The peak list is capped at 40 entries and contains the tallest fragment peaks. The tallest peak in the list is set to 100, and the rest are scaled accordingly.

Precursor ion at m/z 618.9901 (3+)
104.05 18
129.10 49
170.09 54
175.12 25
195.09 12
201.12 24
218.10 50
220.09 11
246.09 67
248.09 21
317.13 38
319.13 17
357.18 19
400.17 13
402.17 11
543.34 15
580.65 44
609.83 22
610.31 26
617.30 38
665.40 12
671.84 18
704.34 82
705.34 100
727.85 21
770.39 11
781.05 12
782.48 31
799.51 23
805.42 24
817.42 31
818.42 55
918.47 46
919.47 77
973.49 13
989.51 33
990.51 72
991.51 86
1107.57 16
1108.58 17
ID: DLAGRPSEEQAELRQR
Match confidence: tentative
Peak assignments: 580.65 y15^3; 175.12 y1; 201.12 a2; 805.42 y14-NH3^2; 357.18 b4; 671.84 y11^2
Likely also present: NMATLSGGEAQR [z=2] - 246.09 b2; 317.13 b3; 617.30 y6; 704.34 y7; 817.42 y8; 918.47 y9; 989.51 y10

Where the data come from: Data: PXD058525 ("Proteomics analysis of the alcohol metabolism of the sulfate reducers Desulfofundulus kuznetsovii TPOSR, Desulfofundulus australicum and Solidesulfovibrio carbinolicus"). Sample conditions: material: cells; genotype: wild type; treatment: electron donor: ethanol; dose: 20 mM; medium: sulfate basal medium with cobalt and vitamin B12; time: mid-exponential phase. The enzyme used for digestion was trypsin. Precursors were fragmented using HCD; instrument: Orbitrap Exploris 480.